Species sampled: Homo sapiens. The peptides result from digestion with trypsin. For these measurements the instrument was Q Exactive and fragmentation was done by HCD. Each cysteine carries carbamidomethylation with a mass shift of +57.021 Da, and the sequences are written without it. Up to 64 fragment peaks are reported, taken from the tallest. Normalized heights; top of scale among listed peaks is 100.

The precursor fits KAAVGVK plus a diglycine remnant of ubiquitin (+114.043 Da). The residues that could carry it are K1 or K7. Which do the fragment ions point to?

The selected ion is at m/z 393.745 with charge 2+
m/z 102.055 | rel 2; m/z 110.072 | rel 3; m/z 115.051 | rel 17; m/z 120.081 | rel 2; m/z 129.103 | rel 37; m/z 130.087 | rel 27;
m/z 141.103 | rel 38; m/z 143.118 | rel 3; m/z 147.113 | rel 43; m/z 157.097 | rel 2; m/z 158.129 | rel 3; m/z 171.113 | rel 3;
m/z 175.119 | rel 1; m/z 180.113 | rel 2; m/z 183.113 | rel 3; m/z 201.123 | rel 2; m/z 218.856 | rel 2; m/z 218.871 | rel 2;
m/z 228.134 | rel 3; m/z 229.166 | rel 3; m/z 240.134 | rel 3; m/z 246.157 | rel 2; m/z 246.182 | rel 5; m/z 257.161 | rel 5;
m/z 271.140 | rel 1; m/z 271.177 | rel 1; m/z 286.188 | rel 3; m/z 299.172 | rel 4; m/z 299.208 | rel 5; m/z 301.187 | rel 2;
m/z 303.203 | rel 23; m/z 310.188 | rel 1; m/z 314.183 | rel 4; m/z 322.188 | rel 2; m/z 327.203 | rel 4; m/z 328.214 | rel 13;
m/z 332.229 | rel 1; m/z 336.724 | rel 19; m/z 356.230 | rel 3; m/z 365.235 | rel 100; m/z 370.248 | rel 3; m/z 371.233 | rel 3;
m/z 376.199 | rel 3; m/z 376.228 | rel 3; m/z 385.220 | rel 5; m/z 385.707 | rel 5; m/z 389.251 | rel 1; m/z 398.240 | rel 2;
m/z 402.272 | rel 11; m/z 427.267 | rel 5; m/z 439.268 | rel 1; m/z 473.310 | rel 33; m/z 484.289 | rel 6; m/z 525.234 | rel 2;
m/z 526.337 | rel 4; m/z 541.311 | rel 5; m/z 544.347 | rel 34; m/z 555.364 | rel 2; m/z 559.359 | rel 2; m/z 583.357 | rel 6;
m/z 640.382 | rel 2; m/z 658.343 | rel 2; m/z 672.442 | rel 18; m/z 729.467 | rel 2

The assignment to K1 agrees with y1 at 147.113, y5 at 473.310 and y6 at 544.347, while the assignment to K7 does not. So it is K1: K[+114.0429]AAVGVK.

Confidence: 99%
Ions assigned:
129.103 y1-H2O
130.087 y1-NH3
147.113 y1
228.134 int AVG
246.182 y2
286.188 a2
299.172 int AAVG
303.203 y3
314.183 b2
327.203 int AVGV
385.220 b3
402.272 y4
473.310 y5
484.289 b4
541.311 b5
544.347 y6
640.382 b6